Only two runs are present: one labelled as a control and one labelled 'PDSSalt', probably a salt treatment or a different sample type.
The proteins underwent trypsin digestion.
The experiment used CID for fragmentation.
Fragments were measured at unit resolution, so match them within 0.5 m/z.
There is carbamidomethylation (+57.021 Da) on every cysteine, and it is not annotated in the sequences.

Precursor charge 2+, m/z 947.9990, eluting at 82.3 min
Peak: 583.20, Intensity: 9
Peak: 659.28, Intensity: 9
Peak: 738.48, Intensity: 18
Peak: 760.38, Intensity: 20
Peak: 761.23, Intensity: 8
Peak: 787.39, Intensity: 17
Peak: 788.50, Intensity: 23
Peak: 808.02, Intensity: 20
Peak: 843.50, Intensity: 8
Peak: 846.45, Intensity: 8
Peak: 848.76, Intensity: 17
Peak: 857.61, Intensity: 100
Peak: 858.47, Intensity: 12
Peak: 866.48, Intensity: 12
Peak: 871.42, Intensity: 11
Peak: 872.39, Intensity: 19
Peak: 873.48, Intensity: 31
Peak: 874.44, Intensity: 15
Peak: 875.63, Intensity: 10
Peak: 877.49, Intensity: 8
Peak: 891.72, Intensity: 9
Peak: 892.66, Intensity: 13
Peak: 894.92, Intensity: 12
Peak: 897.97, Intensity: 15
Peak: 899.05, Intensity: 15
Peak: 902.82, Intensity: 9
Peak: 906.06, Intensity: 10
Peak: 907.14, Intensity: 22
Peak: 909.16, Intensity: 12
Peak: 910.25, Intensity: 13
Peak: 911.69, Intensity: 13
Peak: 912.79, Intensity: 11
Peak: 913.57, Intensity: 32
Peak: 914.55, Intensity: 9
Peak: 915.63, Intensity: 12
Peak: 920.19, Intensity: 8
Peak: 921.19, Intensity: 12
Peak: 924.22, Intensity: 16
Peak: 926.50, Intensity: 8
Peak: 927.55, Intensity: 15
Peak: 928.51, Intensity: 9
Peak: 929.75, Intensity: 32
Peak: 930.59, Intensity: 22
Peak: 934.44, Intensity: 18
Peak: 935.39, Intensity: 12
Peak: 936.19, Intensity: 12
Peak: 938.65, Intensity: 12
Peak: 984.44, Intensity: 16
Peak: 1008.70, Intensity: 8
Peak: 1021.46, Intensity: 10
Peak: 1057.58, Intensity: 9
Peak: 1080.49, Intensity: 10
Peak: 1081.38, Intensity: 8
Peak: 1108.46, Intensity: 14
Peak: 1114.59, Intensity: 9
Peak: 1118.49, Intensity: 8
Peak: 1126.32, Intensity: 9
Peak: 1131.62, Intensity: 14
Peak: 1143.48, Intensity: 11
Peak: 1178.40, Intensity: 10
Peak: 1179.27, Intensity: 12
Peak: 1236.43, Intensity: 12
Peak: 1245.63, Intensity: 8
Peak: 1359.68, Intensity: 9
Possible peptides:
  VTPTFLQSSGLNLQQVY (prob. 90%)
Modified residues: none
Monoisotopic mass: 1893.9836 Da
Backbone bonds with an ion: 7 of 16
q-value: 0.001
Residues whose order the peaks leave open: V1-L6, L13-Y17
Assignments:
Peak: 583.20, Intensity: 9 (n/a)
Peak: 659.28, Intensity: 9 (b(6))
Peak: 738.48, Intensity: 18 (n/a)
Peak: 760.38, Intensity: 20 (n/a)
Peak: 761.23, Intensity: 8 (n/a)
Peak: 787.39, Intensity: 17 (b(7))
Peak: 788.50, Intensity: 23 (n/a)
Peak: 808.02, Intensity: 20 (n/a)
Peak: 843.50, Intensity: 8 (n/a)
Peak: 846.45, Intensity: 8 (n/a)
Peak: 848.76, Intensity: 17 (n/a)
Peak: 857.61, Intensity: 100 (n/a)
Peak: 858.47, Intensity: 12 (n/a)
Peak: 866.48, Intensity: 12 (n/a)
Peak: 871.42, Intensity: 11 (n/a)
Peak: 872.39, Intensity: 19 (n/a)
Peak: 873.48, Intensity: 31 (n/a)
Peak: 874.44, Intensity: 15 (n/a)
Peak: 875.63, Intensity: 10 (n/a)
Peak: 877.49, Intensity: 8 (y(7))
Peak: 891.72, Intensity: 9 (n/a)
Peak: 892.66, Intensity: 13 (n/a)
Peak: 894.92, Intensity: 12 (n/a)
Peak: 897.97, Intensity: 15 (n/a)
Peak: 899.05, Intensity: 15 (n/a)
Peak: 902.82, Intensity: 9 (n/a)
Peak: 906.06, Intensity: 10 (n/a)
Peak: 907.14, Intensity: 22 (n/a)
Peak: 909.16, Intensity: 12 (n/a)
Peak: 910.25, Intensity: 13 (n/a)
Peak: 911.69, Intensity: 13 (n/a)
Peak: 912.79, Intensity: 11 (n/a)
Peak: 913.57, Intensity: 32 (n/a)
Peak: 914.55, Intensity: 9 (n/a)
Peak: 915.63, Intensity: 12 (n/a)
Peak: 920.19, Intensity: 8 (n/a)
Peak: 921.19, Intensity: 12 (n/a)
Peak: 924.22, Intensity: 16 (n/a)
Peak: 926.50, Intensity: 8 (n/a)
Peak: 927.55, Intensity: 15 (n/a)
Peak: 928.51, Intensity: 9 (n/a)
Peak: 929.75, Intensity: 32 (n/a)
Peak: 930.59, Intensity: 22 (n/a)
Peak: 934.44, Intensity: 18 (y(8))
Peak: 935.39, Intensity: 12 (y(8) M+1)
Peak: 936.19, Intensity: 12 (n/a)
Peak: 938.65, Intensity: 12 (n/a)
Peak: 984.44, Intensity: 16 (n/a)
Peak: 1008.70, Intensity: 8 (n/a)
Peak: 1021.46, Intensity: 10 (y(9))
Peak: 1057.58, Intensity: 9 (n/a)
Peak: 1080.49, Intensity: 10 (n/a)
Peak: 1081.38, Intensity: 8 (n/a)
Peak: 1108.46, Intensity: 14 (y(10))
Peak: 1114.59, Intensity: 9 (b(11)-NH3)
Peak: 1118.49, Intensity: 8 (n/a)
Peak: 1126.32, Intensity: 9 (n/a)
Peak: 1131.62, Intensity: 14 (b(11))
Peak: 1143.48, Intensity: 11 (n/a)
Peak: 1178.40, Intensity: 10 (n/a)
Peak: 1179.27, Intensity: 12 (n/a)
Peak: 1236.43, Intensity: 12 (n/a)
Peak: 1245.63, Intensity: 8 (b(12))
Peak: 1359.68, Intensity: 9 (n/a)